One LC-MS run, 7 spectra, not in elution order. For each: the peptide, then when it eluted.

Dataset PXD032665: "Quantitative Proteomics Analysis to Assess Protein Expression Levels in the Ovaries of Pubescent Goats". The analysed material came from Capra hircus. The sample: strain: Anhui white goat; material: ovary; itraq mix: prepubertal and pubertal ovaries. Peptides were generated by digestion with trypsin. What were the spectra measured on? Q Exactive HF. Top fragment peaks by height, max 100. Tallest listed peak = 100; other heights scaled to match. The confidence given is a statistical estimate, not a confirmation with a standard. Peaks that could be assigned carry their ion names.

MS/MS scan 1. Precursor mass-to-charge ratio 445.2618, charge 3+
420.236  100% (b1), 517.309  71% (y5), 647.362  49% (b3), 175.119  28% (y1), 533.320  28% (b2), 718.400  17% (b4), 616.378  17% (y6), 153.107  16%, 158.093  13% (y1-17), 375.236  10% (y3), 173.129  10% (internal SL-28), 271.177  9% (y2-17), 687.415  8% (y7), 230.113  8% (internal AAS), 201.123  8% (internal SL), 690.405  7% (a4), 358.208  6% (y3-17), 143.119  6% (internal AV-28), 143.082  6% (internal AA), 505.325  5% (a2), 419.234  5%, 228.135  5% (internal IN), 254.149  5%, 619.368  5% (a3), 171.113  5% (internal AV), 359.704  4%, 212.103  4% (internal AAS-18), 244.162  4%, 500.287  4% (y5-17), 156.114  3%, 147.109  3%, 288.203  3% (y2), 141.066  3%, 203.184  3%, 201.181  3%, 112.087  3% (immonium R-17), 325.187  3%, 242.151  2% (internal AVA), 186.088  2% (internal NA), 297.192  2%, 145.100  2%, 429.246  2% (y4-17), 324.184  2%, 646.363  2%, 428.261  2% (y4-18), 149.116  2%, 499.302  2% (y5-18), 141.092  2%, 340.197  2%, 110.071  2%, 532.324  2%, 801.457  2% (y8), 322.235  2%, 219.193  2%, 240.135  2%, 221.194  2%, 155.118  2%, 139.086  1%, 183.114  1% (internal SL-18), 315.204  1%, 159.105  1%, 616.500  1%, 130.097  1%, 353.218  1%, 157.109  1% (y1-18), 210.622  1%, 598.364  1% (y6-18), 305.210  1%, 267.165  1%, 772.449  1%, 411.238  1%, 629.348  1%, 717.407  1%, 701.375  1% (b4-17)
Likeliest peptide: (+304.21)-DINAVAASLR
Conf.: 99%
Could also be: none in contention
RT (min): 41.0

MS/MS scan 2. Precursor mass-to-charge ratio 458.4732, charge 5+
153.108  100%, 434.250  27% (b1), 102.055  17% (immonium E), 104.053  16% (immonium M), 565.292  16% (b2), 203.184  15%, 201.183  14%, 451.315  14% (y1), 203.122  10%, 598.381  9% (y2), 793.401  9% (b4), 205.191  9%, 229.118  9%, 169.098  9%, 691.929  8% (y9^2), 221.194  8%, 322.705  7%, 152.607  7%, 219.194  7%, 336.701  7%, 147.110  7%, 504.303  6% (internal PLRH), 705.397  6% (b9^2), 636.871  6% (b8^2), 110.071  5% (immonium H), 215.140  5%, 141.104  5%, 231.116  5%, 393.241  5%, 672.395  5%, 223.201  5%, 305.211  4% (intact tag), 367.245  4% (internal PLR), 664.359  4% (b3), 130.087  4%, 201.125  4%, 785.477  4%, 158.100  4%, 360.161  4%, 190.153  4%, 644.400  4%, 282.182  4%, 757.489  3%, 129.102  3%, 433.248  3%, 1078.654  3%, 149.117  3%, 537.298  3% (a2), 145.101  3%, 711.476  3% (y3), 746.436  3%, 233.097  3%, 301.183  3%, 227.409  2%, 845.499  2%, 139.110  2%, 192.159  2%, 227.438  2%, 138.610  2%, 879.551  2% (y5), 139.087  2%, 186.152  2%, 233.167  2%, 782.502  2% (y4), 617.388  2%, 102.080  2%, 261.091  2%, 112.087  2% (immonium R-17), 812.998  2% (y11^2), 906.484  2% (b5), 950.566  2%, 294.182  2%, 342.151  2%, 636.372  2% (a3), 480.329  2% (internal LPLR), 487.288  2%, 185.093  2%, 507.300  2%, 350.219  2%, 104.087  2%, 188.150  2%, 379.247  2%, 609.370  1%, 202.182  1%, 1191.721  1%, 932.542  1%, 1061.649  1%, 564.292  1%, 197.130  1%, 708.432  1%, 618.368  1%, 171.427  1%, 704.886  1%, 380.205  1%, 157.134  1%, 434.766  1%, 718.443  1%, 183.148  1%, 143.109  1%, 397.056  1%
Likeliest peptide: (+304.21)-EMVELPLRHPALFK(+304.21)
Conf.: 99%
Could also be: none in contention
RT (min): 45.7

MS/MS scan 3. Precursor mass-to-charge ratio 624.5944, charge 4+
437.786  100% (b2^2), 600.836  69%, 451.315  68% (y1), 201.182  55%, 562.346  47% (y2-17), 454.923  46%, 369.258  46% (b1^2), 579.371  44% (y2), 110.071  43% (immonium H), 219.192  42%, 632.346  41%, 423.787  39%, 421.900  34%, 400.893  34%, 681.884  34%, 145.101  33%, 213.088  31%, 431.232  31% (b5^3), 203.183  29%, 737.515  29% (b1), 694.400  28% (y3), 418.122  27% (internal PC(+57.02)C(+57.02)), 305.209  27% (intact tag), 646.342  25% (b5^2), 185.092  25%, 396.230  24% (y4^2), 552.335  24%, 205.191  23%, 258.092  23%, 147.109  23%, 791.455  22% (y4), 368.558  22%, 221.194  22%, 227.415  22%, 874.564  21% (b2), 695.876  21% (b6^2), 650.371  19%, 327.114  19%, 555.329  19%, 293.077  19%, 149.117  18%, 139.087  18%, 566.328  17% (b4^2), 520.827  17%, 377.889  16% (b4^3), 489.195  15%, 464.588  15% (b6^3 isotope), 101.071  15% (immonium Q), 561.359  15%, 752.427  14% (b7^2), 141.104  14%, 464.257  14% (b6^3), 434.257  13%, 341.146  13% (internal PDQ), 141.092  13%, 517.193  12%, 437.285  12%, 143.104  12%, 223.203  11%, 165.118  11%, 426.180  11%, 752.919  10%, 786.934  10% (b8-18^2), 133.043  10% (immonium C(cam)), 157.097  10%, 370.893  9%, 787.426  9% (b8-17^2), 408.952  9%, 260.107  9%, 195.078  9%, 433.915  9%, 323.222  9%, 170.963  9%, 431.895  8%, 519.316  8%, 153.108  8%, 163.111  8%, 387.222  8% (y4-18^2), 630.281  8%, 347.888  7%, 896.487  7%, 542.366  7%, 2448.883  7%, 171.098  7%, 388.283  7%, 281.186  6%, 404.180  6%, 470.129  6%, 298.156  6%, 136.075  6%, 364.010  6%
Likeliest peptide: (+304.21)-K(+304.21)HPC(+57.02)C(+57.02)VLSNPDQK(+304.21)
Conf.: 99%
Could also be: none in contention
RT (min): 26.2

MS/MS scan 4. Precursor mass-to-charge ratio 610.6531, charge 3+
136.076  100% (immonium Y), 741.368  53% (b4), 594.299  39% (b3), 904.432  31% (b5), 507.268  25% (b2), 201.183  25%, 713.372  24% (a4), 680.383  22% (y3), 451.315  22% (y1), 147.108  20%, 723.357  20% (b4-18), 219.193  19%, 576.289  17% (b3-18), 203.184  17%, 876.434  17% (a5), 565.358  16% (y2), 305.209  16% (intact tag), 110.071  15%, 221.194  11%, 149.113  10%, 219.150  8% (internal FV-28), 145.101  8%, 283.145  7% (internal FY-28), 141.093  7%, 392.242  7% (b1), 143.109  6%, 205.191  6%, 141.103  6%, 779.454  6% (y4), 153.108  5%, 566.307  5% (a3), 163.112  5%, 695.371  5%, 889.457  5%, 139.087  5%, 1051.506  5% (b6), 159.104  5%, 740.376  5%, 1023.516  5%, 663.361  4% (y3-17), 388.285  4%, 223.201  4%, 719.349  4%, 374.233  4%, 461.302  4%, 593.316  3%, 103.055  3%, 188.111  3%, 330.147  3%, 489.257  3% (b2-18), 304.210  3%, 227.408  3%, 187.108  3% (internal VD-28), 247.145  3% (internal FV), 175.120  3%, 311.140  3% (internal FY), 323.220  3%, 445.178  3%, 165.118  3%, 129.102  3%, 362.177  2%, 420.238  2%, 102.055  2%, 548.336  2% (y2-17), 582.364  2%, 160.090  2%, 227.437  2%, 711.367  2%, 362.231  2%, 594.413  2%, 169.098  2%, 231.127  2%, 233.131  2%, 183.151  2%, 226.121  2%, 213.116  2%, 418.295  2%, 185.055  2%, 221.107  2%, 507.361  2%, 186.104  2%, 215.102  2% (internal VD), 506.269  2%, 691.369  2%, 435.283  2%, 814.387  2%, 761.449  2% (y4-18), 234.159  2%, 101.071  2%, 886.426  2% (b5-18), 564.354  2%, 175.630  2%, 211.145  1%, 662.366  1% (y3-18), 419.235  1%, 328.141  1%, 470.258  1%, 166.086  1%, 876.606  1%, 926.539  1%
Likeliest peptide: (+304.21)-SDSFYFVDNK(+304.21)
Conf.: 99%
Could also be: none in contention
RT (min): 42.0

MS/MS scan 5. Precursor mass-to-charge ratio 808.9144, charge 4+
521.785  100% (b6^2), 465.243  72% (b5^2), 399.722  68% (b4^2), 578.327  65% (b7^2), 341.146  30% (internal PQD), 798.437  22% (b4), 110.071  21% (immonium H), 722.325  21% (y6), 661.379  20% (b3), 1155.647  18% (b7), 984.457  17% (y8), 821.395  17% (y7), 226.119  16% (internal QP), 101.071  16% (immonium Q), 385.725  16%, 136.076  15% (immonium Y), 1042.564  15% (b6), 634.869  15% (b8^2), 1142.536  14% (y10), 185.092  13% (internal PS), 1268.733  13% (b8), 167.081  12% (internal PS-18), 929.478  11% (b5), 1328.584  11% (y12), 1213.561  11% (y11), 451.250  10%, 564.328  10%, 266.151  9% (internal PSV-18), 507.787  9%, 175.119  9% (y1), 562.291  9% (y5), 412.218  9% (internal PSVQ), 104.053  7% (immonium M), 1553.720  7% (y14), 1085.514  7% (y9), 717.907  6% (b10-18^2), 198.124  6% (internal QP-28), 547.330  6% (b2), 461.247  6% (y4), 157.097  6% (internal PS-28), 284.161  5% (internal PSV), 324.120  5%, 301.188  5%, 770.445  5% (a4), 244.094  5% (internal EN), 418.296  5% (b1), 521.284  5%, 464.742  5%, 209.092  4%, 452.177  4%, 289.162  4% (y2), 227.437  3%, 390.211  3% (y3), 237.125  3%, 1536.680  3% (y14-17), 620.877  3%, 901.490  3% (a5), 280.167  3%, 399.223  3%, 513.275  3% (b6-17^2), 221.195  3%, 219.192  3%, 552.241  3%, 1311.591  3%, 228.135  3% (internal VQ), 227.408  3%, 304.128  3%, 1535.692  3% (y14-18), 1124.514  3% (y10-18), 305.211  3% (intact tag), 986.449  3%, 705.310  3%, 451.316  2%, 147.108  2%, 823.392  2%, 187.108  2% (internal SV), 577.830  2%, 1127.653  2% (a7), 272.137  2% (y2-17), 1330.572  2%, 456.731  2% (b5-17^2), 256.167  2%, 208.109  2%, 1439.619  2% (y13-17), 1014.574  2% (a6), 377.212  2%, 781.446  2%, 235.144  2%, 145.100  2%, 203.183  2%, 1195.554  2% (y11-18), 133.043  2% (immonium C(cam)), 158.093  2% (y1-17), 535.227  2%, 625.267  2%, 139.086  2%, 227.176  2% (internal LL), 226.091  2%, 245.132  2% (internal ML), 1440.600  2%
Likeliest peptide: (+304.21)-LENHMLLLPSVQPQDAGTYVC(+57.02)TATNR
Conf.: 99%
Could also be: none in contention
RT (min): 50.3

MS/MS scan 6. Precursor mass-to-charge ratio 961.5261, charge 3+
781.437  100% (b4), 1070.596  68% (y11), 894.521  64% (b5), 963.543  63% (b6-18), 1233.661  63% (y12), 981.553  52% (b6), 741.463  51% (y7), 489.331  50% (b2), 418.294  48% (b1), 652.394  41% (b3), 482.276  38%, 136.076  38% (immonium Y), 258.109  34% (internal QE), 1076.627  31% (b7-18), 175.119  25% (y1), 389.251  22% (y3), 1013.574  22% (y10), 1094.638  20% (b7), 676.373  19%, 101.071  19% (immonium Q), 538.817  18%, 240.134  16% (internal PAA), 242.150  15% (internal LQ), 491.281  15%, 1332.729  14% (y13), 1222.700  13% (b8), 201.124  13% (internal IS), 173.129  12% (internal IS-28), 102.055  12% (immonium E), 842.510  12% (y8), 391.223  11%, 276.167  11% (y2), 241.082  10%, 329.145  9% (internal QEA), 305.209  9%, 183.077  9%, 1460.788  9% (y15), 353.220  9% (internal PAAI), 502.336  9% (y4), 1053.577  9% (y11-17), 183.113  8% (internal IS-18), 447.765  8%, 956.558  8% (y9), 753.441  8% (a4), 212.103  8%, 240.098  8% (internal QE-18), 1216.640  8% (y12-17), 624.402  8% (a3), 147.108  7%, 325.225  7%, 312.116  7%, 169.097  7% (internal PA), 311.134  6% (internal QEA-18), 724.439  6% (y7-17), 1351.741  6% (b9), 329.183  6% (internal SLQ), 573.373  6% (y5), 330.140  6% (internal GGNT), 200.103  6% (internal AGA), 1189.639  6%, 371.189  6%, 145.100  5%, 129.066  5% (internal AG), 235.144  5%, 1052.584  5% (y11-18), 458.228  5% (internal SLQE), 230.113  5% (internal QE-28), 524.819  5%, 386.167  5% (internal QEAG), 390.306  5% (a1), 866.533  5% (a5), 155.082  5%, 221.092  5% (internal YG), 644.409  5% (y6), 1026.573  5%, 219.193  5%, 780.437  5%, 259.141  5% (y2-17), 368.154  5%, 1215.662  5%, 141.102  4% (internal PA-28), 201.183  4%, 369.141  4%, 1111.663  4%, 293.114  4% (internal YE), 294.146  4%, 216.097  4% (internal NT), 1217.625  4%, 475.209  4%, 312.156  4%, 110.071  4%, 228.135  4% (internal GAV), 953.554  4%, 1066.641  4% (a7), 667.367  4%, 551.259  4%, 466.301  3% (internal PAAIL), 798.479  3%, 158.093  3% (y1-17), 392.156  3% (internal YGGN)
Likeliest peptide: (+304.21)-LAYEISLQEAGAVYGGNTPAAILTR
Conf.: 99%
Could also be: none in contention
RT (min): 57.3

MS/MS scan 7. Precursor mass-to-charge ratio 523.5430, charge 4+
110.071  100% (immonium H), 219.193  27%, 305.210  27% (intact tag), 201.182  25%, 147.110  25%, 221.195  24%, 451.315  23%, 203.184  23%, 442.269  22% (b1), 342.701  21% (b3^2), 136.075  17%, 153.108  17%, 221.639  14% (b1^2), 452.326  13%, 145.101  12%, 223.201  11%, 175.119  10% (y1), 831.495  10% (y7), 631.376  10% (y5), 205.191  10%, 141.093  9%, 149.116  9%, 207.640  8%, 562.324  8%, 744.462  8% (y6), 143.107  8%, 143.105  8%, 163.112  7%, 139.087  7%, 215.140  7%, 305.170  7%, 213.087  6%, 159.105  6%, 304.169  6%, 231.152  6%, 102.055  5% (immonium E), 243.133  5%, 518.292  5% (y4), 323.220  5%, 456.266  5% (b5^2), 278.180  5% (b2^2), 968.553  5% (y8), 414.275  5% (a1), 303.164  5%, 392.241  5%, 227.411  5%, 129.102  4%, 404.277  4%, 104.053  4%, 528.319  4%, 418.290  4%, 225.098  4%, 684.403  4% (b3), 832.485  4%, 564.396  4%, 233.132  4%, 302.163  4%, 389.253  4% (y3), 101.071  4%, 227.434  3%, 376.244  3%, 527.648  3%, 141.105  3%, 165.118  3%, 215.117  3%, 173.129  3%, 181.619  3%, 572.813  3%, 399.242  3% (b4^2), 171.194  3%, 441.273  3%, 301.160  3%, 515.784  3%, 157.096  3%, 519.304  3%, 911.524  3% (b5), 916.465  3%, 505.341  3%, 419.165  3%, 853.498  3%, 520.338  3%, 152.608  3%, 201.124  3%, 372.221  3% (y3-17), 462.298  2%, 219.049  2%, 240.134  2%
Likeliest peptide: (+304.21)-HLEINPDHSIIETLR
Conf.: 99%
Could also be: none in contention
RT (min): 41.0